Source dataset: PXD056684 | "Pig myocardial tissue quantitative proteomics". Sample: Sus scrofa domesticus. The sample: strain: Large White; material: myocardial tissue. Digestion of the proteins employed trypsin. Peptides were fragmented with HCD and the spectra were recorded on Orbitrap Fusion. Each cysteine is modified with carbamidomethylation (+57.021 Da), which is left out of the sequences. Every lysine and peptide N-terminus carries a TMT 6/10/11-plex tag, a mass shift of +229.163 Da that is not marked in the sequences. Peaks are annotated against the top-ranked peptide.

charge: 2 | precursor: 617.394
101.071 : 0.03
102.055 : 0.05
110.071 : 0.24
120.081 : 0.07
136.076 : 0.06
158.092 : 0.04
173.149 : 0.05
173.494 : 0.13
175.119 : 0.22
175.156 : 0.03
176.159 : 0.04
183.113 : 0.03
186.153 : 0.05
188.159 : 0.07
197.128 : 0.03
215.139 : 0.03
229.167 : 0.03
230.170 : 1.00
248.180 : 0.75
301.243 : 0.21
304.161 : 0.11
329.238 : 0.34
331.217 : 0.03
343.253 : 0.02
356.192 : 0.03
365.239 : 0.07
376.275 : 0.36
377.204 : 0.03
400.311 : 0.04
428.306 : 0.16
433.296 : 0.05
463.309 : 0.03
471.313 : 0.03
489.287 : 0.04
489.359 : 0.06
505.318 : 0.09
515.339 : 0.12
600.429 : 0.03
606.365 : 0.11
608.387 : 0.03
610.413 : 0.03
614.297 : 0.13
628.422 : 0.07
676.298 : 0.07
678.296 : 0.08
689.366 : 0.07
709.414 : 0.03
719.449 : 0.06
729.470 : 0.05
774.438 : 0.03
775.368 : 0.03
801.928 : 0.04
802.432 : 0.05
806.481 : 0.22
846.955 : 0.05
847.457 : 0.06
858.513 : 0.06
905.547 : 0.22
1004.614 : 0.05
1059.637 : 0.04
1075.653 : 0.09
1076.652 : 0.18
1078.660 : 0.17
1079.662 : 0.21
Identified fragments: 376.275 is y1 +K, 505.318 is y2 +E, 606.365 is y3 +T, 719.449 is y4 +L, 806.481 is y5 +S, 905.547 is y6 +V, 329.238 is b1 +V, 428.306 is b2 +V, 515.339 is b3 +S, 628.422 is b4 +L, 729.470 is b5 +T, 858.513 is b6 +E, 610.413 is b4-H2O, 301.243 is a1, 400.311 is a2, 600.429 is a4, 608.387 is parent-H2O++, 102.055 is E immonium, 230.170 is whole tag
Peptide call: VVSLTEK
Confidence in the match: confident, 99%
Calculated monoisotopic mass: 1232.7746 Da
Matched intensity: 46%
Backbone bonds with an ion: 6 of 6
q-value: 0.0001
Observed mass: 1232.773 Da
Order taken from the database: none